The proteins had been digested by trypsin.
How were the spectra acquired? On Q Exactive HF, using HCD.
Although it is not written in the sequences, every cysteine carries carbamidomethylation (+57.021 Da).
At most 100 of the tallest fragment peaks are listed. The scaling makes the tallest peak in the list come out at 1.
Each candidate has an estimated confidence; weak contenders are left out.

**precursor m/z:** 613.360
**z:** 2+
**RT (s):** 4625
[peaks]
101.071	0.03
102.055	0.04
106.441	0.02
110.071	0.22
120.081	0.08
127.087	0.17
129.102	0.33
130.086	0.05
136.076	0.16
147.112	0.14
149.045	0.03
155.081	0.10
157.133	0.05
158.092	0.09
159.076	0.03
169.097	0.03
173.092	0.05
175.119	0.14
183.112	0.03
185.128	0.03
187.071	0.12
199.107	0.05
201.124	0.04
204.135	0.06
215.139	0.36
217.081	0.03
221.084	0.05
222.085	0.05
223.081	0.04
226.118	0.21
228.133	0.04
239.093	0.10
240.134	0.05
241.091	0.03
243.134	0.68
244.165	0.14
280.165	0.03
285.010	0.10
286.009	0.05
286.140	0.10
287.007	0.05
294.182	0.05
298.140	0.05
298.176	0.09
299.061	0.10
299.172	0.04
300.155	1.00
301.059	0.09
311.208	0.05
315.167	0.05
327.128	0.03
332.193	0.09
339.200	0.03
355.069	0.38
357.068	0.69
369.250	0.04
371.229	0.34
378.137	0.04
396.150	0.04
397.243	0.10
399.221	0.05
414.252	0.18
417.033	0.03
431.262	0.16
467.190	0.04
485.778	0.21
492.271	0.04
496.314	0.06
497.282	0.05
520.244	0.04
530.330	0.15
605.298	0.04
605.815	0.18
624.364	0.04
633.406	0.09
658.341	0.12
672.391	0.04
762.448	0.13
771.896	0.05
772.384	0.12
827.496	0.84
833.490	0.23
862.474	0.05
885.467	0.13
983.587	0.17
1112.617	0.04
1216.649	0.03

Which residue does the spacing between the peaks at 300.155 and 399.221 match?
The gap equals 99.066 and corresponds to valine (V), which has a residue mass of 99.068.

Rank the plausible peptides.
IEGVPTVVVQGK [almost certain, 99%]

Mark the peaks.
mz,ion
101.071,imm. Q
102.055,imm. E
129.102,y1-H2O
130.086,y1-NH3
147.112,y1
204.135,y2
215.139,a2
243.134,b2
280.165,internal VPT-H2O
286.140,internal EGV
298.176,internal VPT
300.155,b3
315.167,y3-NH3
332.193,y3
371.229,a4
397.243,internal VPTV
399.221,b4
414.252,y8^2
431.262,y4
496.314,internal PTVVV
530.330,y5
827.496,y8
983.587,y10

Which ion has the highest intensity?
Assignment for m/z 300.155: b3, i.e. the first 3 residues (IEG), charge 1+.

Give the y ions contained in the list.
y1, y2, y3, y4, y5, y8 and y10.